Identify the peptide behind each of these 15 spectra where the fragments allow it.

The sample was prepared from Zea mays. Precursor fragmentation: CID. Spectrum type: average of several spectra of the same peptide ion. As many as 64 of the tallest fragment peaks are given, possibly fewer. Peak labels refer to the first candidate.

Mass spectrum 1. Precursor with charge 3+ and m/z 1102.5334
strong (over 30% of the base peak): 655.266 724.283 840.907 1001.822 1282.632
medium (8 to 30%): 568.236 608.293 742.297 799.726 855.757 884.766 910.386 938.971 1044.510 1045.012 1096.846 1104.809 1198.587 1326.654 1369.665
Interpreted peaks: y14²⁺ 840.91 | y16²⁺ 938.97 | y18²⁺ 1044.51 | y21²⁺ 1198.59 | y23²⁺ 1282.63 | y25²⁺ 1369.67 | y28³⁺ 1001.82 | b5 568.24 | b6 655.27 | b7 742.30 | b9 910.39 | b7-H2O 724.28 | precursor-NH3³⁺ 1096.85 | y18²⁺ iso1 1045.01
First choice: [Acetyl]-MEPPASSPAPPNPNPVPDDRPLQQQVEEAR
Confidence: about even

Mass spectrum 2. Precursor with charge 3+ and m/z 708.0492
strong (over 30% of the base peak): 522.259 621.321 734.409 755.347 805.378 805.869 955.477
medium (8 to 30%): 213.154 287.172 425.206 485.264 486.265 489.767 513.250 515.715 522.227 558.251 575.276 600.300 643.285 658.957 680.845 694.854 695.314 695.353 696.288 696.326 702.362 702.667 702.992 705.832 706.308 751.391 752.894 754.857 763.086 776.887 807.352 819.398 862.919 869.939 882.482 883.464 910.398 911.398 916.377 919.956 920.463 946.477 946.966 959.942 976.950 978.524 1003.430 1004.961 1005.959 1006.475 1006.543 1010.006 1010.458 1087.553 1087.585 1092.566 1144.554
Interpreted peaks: y3 425.21 | y4 522.26 | y5 621.32 | y6 734.41 | y8 978.52 | y8²⁺ 489.77 | y10 1092.57 | y14²⁺ 776.89 | y17²⁺ 919.96 | y18²⁺ 955.48 | b2 213.15 | b9 883.46 | b11 1087.55 | b14²⁺ 694.85 | b15²⁺ 751.39 | y18-H2O²⁺ 946.48 | y18-NH3²⁺ 946.97 | precursor-NH3³⁺ 702.36 | b14²⁺ iso1 695.35 | y17²⁺ iso1 920.46
First choice: LVATGKPESFGGPFLVPSYR
Confidence: almost certain
Mods: none; Explained intensity: 45%; Bonds covered: 11 of 19

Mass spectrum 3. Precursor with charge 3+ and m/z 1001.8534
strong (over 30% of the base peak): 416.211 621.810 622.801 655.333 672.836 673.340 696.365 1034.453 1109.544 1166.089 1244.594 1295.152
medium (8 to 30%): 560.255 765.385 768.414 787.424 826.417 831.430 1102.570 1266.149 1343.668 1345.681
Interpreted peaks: y8 1034.45 | y10 1244.59 | y10²⁺ 622.80 | y11 1343.67 | y21²⁺ 1109.54 | y22²⁺ 1166.09 | y24²⁺ 1266.15 | b4 416.21 | b6 560.26 | b7 673.34 | b12 1102.57 | b7-H2O 655.33 | b8-H2O 768.41 | b9-NH3 826.42
First choice: NTVTGSILGGTTSASSLLVPIFEDMSHIR
Confidence: highly likely
Mods: none; Explained intensity: 71%; Bonds covered: 9 of 28

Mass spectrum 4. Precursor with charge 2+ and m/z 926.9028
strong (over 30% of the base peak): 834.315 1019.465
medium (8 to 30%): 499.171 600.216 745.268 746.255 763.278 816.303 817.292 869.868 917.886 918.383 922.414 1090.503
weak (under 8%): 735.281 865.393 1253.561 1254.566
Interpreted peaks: y7 865.39 | y8 922.41 | y9 1019.47 | y10 1090.50 | y11 1253.56 | y16²⁺ 869.87 | b5 499.17 | b6 600.22 | b7 763.28 | b8 834.32 | b7-H2O 745.27 | b7-NH3 746.26 | b8-H2O 816.30 | b8-NH3 817.29 | a7 735.28 | precursor-H2O²⁺ 917.89 | precursor-NH3²⁺ 918.38 | y11 iso1 1254.57
First choice: NPGDDTYAPGPDDTVYR
Confidence: highly likely
Mods: none; Explained intensity: 100%; Bonds covered: 7 of 16

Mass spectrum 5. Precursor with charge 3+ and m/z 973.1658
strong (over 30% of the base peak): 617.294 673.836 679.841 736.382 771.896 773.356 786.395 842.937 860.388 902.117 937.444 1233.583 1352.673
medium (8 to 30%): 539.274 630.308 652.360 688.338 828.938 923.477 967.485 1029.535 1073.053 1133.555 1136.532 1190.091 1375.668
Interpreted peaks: y7 773.36 | y8 860.39 | y10 1136.53 | y11 1233.58 | y11²⁺ 617.29 | y12²⁺ 673.84 | y14²⁺ 771.90 | y21²⁺ 1133.56 | y22²⁺ 1190.09 | y25²⁺ 1352.67 | y25³⁺ 902.12 | b5 539.27 | b6 652.36 | b13 1375.67 | b13²⁺ 688.34 | b15²⁺ 786.40 | b16²⁺ 842.94 | b19²⁺ 1029.54 | b20²⁺ 1073.05 | precursor-NH3³⁺ 967.49
First choice: NVPDIISEHLGAEPVLPYLSPELDGDK
Confidence: highly likely
Mods: none; Explained intensity: 82%; Bonds covered: 9 of 26

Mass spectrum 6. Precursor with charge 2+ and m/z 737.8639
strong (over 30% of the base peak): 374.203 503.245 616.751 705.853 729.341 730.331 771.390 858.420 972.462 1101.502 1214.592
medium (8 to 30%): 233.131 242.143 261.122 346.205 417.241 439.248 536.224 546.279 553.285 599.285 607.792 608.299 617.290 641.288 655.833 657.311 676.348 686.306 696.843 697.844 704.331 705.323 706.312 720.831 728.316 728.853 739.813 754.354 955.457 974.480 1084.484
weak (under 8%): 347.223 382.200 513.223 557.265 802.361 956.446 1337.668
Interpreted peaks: y3 346.21 | y4 417.24 | y5 546.28 | y7 771.39 | y8 858.42 | y9 972.46 | y10 1101.50 | y11 1214.59 | y11²⁺ 607.79 | b2 261.12 | b3 374.20 | b4 503.25 | b5 617.29 | b6 704.33 | y6-NH3 657.31 | y7-NH3 754.35 | y9-NH3 955.46 | y10-NH3 1084.48 | y12-NH3²⁺ 655.83 | b4-CH4SO 439.25 | b5-CH4SO 553.29 | b5-H2O 599.29 | b6-H2O 686.31 | a2 233.13 | precursor-CH4SO²⁺ 705.85 | precursor-H2O²⁺ 728.85 | precursor-NH3²⁺ 729.34 | y9-NH3 iso1 956.45
First choice: M[Oxidation]LLENSPQEAQAK
Confidence: almost certain
Mods: oxidation on M1; Explained intensity: 72%; Bonds covered: 8 of 12

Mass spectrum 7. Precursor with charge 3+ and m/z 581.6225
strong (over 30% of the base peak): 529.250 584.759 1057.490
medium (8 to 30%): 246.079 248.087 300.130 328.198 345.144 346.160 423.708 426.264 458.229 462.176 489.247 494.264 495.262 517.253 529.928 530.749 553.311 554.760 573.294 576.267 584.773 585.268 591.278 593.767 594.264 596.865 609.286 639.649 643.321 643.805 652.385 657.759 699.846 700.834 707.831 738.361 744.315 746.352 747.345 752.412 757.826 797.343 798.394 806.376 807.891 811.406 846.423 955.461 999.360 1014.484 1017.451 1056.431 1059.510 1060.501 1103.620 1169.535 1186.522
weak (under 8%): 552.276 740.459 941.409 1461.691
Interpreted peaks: y4 494.26 | y5 609.29 | y6 746.35 | y9 1057.49 | y9²⁺ 529.25 | y10 1186.52 | y10²⁺ 593.77 | y11²⁺ 643.32 | y12²⁺ 699.85 | y14²⁺ 806.38 | b2 246.08 | b3 345.14 | b4 458.23 | y5-H2O 591.28 | y10-NH3 1169.54 | y10-H2O²⁺ 584.77 | y10-NH3²⁺ 585.27 | internal-NVLV 426.26 | y6 iso1 747.35
First choice: MNVLVEPDVHDTFAR
Confidence: almost certain
Mods: none; Explained intensity: 42%; Bonds covered: 9 of 14

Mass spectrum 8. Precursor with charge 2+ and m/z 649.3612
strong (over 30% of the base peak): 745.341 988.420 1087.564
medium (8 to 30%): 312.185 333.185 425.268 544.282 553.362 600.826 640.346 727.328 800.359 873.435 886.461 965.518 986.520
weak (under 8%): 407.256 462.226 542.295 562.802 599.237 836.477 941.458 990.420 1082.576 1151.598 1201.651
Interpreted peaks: y2 333.19 | y3 462.23 | y6 745.34 | y7 873.44 | y8 986.52 | y9 1087.56 | y9²⁺ 544.28 | y10²⁺ 600.83 | b3 312.19 | b4 425.27 | b5 553.36 | b8 836.48 | b9 965.52 | b10 1151.60 | y6-H2O 727.33 | b4-H2O 407.26 | precursor-H2O²⁺ 640.35 | internal-PGEEW 599.24
First choice: PITLKPGEEWK
Confidence: almost certain
Mods: none; Explained intensity: 78%; Bonds covered: 8 of 10

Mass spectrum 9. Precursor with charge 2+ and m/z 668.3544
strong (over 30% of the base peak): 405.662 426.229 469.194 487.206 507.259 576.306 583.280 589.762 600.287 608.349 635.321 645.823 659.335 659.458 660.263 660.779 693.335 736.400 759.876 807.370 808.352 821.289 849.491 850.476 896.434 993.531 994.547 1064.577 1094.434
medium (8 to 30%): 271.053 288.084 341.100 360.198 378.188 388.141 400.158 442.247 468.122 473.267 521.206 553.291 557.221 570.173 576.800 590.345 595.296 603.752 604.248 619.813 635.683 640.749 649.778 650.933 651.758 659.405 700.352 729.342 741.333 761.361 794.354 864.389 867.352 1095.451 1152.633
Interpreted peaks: y6 608.35 | y8 736.40 | y9 849.49 | y11 993.53 | y12 1064.58 | y13²⁺ 576.31 | y14²⁺ 619.81 | b6 487.21 | b7 600.29 | b11 896.43 | b14²⁺ 595.30 | y8-NH3²⁺ 360.20 | b6-H2O 469.19 | b10-H2O 807.37 | precursor-H2O²⁺ 659.34 | y13²⁺ iso1 576.80 | y11 iso1 994.55
First choice: PSSAGSIGAPAVHGK
Confidence: almost certain
Mods: none; Explained intensity: 38%; Bonds covered: 9 of 14

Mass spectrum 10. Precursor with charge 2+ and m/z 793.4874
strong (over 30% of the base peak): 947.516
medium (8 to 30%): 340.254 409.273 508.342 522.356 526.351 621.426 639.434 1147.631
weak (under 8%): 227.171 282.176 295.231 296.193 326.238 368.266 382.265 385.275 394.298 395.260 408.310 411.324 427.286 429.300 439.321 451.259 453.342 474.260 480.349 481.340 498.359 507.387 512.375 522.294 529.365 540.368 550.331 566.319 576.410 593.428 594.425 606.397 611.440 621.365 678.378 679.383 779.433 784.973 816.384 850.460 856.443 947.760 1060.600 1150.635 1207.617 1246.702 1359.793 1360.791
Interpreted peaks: y3 451.26 | y4 550.33 | y5 621.37 | y6 678.38 | y7 779.43 | y8 850.46 | y9 947.52 | y9²⁺ 474.26 | y10 1060.60 | y11 1147.63 | y12 1246.70 | y13 1359.79 | b2 227.17 | b3 340.25 | b4 439.32 | b5 526.35 | b6 639.43 | y10-NH3²⁺ 522.29 | b5-H2O 508.34 | b6-H2O 621.43 | a4 411.32 | a5 498.36 | a6 611.44 | precursor-NH3²⁺ 784.97 | internal-LPA 282.18 | internal-LLV 326.24 | y13 iso1 1360.79
First choice: LLLVSLPATGAVIYR
Confidence: almost certain
Mods: none; Explained intensity: 74%; Bonds covered: 11 of 14

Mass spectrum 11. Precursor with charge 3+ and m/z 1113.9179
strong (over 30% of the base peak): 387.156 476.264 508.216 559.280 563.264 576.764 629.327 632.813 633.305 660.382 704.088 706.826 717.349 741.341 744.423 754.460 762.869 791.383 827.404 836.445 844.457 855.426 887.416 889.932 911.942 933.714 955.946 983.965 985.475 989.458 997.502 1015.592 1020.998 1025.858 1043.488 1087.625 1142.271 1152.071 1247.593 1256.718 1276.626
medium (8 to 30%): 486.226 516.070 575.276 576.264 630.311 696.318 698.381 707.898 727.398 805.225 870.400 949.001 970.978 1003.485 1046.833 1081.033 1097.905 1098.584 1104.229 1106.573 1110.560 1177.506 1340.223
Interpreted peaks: y4 476.26 | y6 660.38 | y9 1015.59 | y12 1256.72 | y14²⁺ 707.90 | y17²⁺ 836.45 | b6 575.28
First choice: M[Oxidation]VGGTLAEQTYLFLGAGEAGTGIAELIALEISK
Confidence: about even

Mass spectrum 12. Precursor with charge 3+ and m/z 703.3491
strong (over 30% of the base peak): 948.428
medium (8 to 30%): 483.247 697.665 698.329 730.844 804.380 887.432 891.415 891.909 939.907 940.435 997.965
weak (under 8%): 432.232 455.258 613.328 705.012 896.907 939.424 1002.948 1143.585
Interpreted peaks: y8 887.43 | y10 1143.59 | y13²⁺ 730.84 | y14²⁺ 804.38 | y16²⁺ 891.42 | y17²⁺ 948.43 | y18²⁺ 997.97 | y17-H2O²⁺ 939.42 | y17-NH3²⁺ 939.91 | b5-H2O 483.25 | precursor-NH3³⁺ 697.67 | internal-KPQT 455.26 | y16²⁺ iso1 891.91
First choice: LVNSSFADMQKPQTELDGK
Confidence: highly likely
Mods: none; Explained intensity: 85%; Bonds covered: 7 of 18

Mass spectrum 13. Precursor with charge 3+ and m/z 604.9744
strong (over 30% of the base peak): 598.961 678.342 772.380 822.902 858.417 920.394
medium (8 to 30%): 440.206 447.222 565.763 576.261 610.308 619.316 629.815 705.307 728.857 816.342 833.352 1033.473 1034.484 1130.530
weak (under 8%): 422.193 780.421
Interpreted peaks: y4 447.22 | y5 576.26 | y6 705.31 | y7 833.35 | y8 920.39 | y9 1033.47 | y10 1130.53 | y10²⁺ 565.76 | y11²⁺ 629.82 | y12²⁺ 678.34 | y13²⁺ 728.86 | y14²⁺ 772.38 | y15²⁺ 822.90 | y16²⁺ 858.42 | b8 780.42 | b12²⁺ 619.32 | y7-NH3 816.34 | b5-H2O 440.21 | b12-H2O²⁺ 610.31 | precursor-H2O³⁺ 598.96 | y9 iso1 1034.48
First choice: PATSTPKPISQEEANSR
Confidence: almost certain
Mods: none; Explained intensity: 99%; Bonds covered: 13 of 16

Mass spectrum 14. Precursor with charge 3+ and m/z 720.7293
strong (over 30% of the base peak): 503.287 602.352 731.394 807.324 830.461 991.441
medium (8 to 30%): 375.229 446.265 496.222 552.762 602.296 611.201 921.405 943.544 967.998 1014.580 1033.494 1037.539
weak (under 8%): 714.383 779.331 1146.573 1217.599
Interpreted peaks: y3 375.23 | y4 446.27 | y5 503.29 | y6 602.35 | y7 731.39 | y8 830.46 | y9 943.54 | y10 1014.58 | b10 1033.49 | b11 1146.57 | b12 1217.60
First choice: LLPVSGYGMDIALVEVGATVR
Confidence: highly likely
Mods: none; Explained intensity: 71%; Bonds covered: 9 of 20

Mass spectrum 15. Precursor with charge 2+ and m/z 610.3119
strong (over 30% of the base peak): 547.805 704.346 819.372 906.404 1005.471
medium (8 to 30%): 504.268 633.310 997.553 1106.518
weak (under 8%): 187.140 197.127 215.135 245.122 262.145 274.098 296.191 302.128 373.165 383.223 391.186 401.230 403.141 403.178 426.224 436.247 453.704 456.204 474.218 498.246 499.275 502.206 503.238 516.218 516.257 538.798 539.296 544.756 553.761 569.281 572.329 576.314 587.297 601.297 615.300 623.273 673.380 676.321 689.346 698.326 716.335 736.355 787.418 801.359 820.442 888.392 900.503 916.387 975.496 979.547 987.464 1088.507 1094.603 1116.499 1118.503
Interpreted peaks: y2 262.15 | y3 391.19 | y4 504.27 | y5 633.31 | y6 704.35 | y7 819.37 | y8 906.40 | y8²⁺ 453.70 | y9 1005.47 | y9²⁺ 503.24 | y10 1106.52 | y10²⁺ 553.76 | b2 215.14 | b4 401.23 | b5 516.26 | b6 587.30 | b7 716.34 | y2-NH3 245.12 | y5-H2O 615.30 | y7-H2O 801.36 | y8-H2O 888.39 | y9-H2O 987.46 | y10-H2O 1088.51 | y10-H2O²⁺ 544.76 | b2-H2O 197.13 | b3-H2O 296.19 | b4-H2O 383.22 | b5-H2O 498.25 | b6-H2O 569.28 | b7-H2O 698.33 | a2 187.14 | precursor-H2O²⁺ 601.30 | internal-SDA 274.10 | internal-VSD 302.13 | internal-VSDA 373.17 | internal-SDAE 403.14 | internal-TVSD 403.18
First choice: LTVSDAELESR
Confidence: almost certain
Mods: none; Explained intensity: 75%; Bonds covered: 9 of 10